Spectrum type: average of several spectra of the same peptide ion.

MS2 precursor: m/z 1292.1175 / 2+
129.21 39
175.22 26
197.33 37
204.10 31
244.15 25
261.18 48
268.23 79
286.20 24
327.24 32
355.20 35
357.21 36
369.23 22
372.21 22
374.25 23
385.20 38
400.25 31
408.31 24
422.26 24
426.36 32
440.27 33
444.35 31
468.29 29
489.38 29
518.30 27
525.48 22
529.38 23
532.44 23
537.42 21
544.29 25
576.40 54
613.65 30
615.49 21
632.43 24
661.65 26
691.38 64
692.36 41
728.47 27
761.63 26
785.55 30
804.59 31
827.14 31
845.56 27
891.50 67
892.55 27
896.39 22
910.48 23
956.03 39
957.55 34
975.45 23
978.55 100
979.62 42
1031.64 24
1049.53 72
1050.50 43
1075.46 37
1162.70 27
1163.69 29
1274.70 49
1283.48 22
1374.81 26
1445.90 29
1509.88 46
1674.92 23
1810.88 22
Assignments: y9 at 978.55 | b3-H2O at 268.23 | y10 at 1049.53 | y8 at 891.50 | y6 at 691.38 | y5 at 576.40 | y12-NH3 or b13-H2O at 1274.70 | y2 at 261.18 | y14 at 1509.88 | y10 M+1 at 1050.50 | y9 M+1 at 979.62 | y1-H2O at 129.21 | b4 at 385.20 | y7 at 804.59 | b5-H2O at 468.29 | y4 at 489.38 | y11 at 1162.70 | b9 at 845.56 | y8 M+1 at 892.55 | y2-NH3 at 244.15 | y10-H2O at 1031.64 | b3 at 286.20 | b17-H2O at 1674.92 | y3 at 374.25 | a6 at 529.38 | parent-H2O(2+) at 1283.48
Possible sequences:
1. ITAVTAGC[Carbamidomethyl]ATQAM[Oxidation]ELASSIDSDINK - very strong, 99%
Modifications: carbamidomethylation on C8 and oxidation on M13
Chemical formula: C105H179N29O42S2
Calculated mass: 2582.2204 Da
Order not shown by the fragments: I1-A3, T5-A9, T10-Q11, A12-E14, N24-K25

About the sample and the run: Sample species: Zea mays. Fragment ions were generated by HCD. MS2 resolution: low (0.5 m/z tolerance).